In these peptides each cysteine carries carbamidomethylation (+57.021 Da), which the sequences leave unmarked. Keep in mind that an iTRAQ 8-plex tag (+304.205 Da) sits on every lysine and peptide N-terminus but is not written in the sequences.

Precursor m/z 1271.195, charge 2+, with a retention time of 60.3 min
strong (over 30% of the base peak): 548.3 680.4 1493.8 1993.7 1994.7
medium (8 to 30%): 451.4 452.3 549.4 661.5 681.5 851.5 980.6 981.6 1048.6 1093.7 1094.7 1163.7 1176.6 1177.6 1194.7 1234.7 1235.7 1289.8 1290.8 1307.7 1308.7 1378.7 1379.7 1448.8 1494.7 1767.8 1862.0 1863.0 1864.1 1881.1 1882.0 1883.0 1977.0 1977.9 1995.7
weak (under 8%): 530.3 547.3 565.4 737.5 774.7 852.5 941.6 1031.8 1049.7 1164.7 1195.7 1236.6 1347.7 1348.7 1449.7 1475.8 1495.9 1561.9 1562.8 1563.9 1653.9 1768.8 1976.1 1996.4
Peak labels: y1 451.4, y2 548.3, y3 661.5, y4 774.7, y6 1048.6, y7 1163.7, y8 1234.7, y9 1347.7, y10 1448.8, y11 1561.9, y14 1862.0, y15 1977.0, b1 452.3, b2 565.4, b3 680.4, b4 737.5, b5 851.5, b6 980.6, b7 1093.7, b8 1194.7, b9 1307.7, b10 1378.7, b11 1493.8, b12 1653.9, b13 1767.8, b14 1881.1, y2-18 530.3, b2-18 547.3, b8-18 1176.6, b9-18 1289.8, b11-18 1475.8, b15-18 1976.1, y2 13C 549.4, b3 13C 681.5, b5 13C 852.5, b6 13C 981.6, y6 13C 1049.7, b7 13C 1094.7, y7 13C 1164.7, b8 13C 1195.7, y8 13C 1235.7, b9 13C 1308.7, y9 13C 1348.7, b10 13C 1379.7, y10 13C 1449.7, b11 13C 1494.7, y11 13C 1562.8, b13 13C 1768.8, y14 13C 1863.0, b14 13C 1882.0, y15 13C 1977.9
ID: FLDGNELTLADCNLLPK (99%)
PTMs: only the fixed ones; Measured neutral mass: 2540.375 Da; Order not fixed by the main ion series: none

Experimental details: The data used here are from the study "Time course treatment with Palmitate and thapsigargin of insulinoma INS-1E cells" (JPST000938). Material from Rattus rattus was analysed. Recorded for this sample: material: INS-1E insulinoma cells; strain: INS-1E. The protein sample was treated with trypsin for digestion. The instrument in this experiment was LTQ Orbitrap Velos; ions were fragmented by CID. Fragment m/z values are accurate only to about 0.5.